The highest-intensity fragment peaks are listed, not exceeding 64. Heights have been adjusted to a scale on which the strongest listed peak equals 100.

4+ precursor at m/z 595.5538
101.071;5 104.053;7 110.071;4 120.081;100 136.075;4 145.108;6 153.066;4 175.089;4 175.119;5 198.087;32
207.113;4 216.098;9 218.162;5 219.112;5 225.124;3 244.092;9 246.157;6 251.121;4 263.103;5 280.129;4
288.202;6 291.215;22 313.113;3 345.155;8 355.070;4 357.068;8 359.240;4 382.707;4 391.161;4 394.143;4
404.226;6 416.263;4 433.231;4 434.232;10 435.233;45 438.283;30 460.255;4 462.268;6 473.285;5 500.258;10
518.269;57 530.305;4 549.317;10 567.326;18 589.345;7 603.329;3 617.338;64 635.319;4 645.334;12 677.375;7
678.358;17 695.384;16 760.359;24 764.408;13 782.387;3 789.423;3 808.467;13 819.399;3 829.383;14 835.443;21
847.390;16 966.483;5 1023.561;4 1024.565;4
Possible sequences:
1) (+144.10)-ATSNVFAMFDQSQIQEFK(+144.10): 99%
Error: +1.7 ppm
Backbone bonds with an ion: 12 of 17
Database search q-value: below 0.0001
Order not fixed by the main ion series: A1-S3, F9-Q11, S12-Q13
Ions assigned: F immonium 120.08, b5 617.34, b4 518.27, int(QS-H2O) 198.09, y2 438.28, y1 291.22, b7 835.44, y3 567.33, y4-NH3 678.36, y4 695.38, y5 808.47, b6 764.41, y3-H2O 549.32, b4-H2O 500.26, int(DQ) 244.09, int(QS) 216.10, y4-H2O 677.38, M immonium 104.05, a5 589.35, cleaved tag 145.11, b3 404.23, b8 966.48, int(FA) 219.11, int(FD) 263.10, Q immonium 101.07, y7+i 1024.57, y6-NH3^2 460.26, int(FDQ) 391.16, y7 1023.56, int(MFD) 394.14

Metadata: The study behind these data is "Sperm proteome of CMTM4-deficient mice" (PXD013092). The analysed material came from Mus musculus. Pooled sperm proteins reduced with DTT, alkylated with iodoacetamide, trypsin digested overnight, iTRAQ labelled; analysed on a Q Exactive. Recorded for this sample: material: sperm; itraq mix: Cmtm4 knockout and wild type. Protein digestion was performed with trypsin. Mass spectrometer used: Q Exactive.